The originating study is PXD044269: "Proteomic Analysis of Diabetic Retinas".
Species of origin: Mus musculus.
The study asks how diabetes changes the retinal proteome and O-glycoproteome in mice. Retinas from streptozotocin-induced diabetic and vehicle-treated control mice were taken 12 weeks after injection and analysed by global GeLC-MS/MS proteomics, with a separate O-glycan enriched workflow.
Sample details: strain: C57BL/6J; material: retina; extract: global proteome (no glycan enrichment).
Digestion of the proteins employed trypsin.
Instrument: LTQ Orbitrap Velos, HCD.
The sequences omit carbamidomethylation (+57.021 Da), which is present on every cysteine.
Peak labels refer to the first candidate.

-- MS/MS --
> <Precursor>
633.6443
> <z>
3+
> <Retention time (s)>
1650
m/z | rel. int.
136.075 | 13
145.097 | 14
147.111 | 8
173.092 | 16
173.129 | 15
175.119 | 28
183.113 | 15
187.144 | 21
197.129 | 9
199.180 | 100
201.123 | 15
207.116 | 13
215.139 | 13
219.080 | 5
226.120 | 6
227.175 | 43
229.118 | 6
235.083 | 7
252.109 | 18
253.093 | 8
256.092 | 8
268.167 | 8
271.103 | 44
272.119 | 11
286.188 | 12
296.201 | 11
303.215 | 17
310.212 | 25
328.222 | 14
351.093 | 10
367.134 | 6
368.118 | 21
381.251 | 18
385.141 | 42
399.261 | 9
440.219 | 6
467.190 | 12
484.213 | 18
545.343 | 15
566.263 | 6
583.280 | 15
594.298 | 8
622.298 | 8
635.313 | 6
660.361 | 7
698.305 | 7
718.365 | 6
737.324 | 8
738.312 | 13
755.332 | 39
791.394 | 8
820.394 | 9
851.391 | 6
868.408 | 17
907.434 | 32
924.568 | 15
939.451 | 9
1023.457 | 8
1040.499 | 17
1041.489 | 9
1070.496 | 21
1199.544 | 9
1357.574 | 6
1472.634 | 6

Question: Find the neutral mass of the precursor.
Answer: 1897.911 Da, which is the difference m/z − 1.00728 multiplied by 3.

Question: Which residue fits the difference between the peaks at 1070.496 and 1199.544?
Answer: The residue matching the gap of 129.048 is glutamate (E), residue mass 129.043.

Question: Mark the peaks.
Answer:
175.119,y1 +R
303.215,y2 +K
545.343,y4 +LE
660.361,y5 +D
820.394,y6 +C
907.434,y7 +S
1070.496,y8 +Y
1199.544,y9 +E
1472.634,y12 +DGT
201.123,b2 +VT
286.188,y2-NH3
183.113,b2-H2O
296.201,b3-H2O
173.129,a2
310.212,int. TLL-H2O
328.222,int. TLL
136.075,Y immonium

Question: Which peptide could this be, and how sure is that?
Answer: VTLLDGTEYSCDLEKR
Chance of being right: 0.99

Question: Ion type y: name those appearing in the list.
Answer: y1, y2, y4, y5, y6, y7, y8, y9 and y12.